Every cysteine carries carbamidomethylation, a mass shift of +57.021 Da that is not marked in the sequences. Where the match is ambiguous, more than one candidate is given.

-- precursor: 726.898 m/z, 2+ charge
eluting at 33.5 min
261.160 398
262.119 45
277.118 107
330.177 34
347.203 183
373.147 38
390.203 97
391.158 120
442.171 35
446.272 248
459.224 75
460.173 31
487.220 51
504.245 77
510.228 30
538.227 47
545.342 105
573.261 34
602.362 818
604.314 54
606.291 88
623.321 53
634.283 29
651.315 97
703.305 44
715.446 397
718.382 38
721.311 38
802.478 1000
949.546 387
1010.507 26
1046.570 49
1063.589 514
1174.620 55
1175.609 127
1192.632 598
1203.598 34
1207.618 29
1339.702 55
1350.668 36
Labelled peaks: y3 +TAR at 347.203; y4 +V at 446.272; y5 +V at 545.342; y6 +G at 602.362; y7 +L at 715.446; y8 +S at 802.478; y9 +F at 949.546; y10 +N at 1063.589; y11 +E at 1192.632; y12 +F at 1339.702; b2 +LF at 261.160; b3 +E at 390.203; b4 +N at 504.245; b5 +F at 651.315; y3-NH3 at 330.177; y10-NH3 at 1046.570; y11-H2O at 1174.620; y11-NH3 at 1175.609; b4-NH3 at 487.220; b5-NH3 at 634.283; a5 at 623.321; precursor-NH3++ at 718.382; int. NF at 262.119; int. FE at 277.118; int. FEN at 391.158; int. FENF at 538.227
Proposed sequence: LFENFSLGVVTAR
Certainty: confident
Formula: C67H105N17O19
Calculated mass: 1451.7773 Da
Bonds covered: 10 of 12
Source protein: Restriction/modification enzyme (MXAN_1808, Q1DBB9)
Protein's organism: Myxococcus xanthus
Neutral mass: 1451.781 Da

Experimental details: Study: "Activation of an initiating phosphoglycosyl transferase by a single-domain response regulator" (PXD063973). Sample from Myxococcus xanthus DK 1622. Sample details: strain: DK1622 background; material: cells. Digestion of the proteins employed trypsin. These are HCD spectra acquired on Orbitrap Exploris 480.